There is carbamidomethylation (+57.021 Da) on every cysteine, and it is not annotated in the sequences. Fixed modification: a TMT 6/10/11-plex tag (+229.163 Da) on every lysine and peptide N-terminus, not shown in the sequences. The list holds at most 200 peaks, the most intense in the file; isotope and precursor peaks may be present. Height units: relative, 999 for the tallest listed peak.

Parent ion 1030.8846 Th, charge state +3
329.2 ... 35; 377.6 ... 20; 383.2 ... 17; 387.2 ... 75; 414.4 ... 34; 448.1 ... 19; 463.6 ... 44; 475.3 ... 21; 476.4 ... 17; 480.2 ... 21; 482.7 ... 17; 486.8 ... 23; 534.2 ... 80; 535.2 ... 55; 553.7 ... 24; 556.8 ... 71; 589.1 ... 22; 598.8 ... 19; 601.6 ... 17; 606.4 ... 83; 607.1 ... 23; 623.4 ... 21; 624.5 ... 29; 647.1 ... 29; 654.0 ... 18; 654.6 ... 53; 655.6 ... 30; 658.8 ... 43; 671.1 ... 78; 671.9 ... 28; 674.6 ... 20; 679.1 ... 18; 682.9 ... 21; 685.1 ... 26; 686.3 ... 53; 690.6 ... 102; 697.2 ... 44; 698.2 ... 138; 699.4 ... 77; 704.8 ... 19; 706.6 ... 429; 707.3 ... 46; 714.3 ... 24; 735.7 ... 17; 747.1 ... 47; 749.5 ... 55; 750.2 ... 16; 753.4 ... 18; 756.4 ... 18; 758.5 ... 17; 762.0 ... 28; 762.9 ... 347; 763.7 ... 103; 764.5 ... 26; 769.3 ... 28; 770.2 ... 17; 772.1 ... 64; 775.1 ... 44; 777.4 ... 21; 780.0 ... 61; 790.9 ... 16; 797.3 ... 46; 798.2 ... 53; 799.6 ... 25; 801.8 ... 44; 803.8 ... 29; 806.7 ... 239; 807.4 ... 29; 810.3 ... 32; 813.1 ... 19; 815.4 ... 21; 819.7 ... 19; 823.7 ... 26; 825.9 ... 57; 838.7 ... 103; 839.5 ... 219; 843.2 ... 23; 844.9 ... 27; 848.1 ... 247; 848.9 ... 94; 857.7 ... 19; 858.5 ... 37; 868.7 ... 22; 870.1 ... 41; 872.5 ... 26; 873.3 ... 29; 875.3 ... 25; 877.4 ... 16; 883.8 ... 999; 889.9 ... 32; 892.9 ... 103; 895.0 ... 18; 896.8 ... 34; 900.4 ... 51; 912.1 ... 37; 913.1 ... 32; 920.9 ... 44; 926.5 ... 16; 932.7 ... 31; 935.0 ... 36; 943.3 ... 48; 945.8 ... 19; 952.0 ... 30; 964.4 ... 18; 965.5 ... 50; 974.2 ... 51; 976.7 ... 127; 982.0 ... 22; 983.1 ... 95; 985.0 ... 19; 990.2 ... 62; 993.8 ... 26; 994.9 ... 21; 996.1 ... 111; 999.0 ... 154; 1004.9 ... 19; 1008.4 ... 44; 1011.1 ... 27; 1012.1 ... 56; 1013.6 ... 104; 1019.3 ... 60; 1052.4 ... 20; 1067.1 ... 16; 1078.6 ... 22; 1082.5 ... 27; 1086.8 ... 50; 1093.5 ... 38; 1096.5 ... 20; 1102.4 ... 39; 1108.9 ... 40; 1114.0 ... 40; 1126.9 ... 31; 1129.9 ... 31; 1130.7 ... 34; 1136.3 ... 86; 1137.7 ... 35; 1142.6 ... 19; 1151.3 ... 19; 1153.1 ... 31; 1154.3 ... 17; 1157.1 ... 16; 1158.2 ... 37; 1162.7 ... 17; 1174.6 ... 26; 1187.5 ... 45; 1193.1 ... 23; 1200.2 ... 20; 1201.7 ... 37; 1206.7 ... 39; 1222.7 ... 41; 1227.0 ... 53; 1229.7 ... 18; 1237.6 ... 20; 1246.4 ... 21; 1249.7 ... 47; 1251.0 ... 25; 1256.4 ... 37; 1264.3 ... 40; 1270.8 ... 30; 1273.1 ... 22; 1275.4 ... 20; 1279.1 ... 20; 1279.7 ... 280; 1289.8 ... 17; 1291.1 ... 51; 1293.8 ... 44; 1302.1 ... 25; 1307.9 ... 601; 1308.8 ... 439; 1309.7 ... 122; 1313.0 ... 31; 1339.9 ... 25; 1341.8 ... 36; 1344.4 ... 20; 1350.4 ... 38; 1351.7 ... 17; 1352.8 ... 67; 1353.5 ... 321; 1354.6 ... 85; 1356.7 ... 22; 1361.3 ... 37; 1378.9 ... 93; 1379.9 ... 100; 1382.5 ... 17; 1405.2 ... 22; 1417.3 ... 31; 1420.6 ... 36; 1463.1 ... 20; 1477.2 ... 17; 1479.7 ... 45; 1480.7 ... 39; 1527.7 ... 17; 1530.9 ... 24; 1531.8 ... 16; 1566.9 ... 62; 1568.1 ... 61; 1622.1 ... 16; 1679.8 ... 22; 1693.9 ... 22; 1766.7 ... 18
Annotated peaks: {"534.2": "y4", "1307.9": "y11", "1378.9": "y12 +A", "1566.9": "y14 +ST", "690.6": "b4", "706.6": "b11++", "762.9": "b12++ +L", "806.7": "b13++ +S", "892.9": "b15++ +TA", "848.1": "b14-H2O++", "883.8": "b15-H2O++", "1308.8": "y11 13C", "1379.9": "y12 13C"}
Hits: {"VLFTHVADVEALSTAPGTYLQ(+0.98)LFPDR": "high, 90%"}
Theoretical neutral mass: 3089.6276 Da
Bond coverage: 7 of 25
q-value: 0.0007
Stretches of unproven order: V1-T4, H5-A11, P16-L22, F23-R26

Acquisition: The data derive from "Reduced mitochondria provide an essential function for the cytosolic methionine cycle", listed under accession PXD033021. Sample species: Paratrimastix pyriformis. Sample conditions: material: cells; tmt channels: differential centrifugation subcellular fractions (LOPIT). Digestion: trypsin. Mass spectrometer: Orbitrap Fusion. Fragmentation method: CID. Fragment masses are of low resolution, good to about 0.5 m/z.